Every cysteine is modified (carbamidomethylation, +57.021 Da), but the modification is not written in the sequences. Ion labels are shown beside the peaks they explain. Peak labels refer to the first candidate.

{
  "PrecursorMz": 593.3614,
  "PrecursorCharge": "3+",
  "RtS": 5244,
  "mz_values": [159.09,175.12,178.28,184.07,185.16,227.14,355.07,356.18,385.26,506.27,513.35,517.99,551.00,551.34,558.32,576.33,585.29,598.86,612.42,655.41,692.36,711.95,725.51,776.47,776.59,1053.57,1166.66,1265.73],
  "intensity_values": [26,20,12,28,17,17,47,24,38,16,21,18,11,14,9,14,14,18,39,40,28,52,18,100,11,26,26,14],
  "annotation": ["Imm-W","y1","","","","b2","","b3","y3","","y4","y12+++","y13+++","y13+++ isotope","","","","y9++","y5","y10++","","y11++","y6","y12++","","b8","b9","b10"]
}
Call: [Formyl]-VVEIIREWLVKPIR (0.80)
Observed mass: 1777.062 Da

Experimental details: The sample is from Mus musculus. Recorded for this sample: material: tibialis anterior muscle (pooled); extract: diGly (K-ε-GG) ubiquitin remnant peptide enrichment. Protein cleavage by trypsin. Instrument used: Orbitrap Fusion Lumos. Fragmentation used: HCD.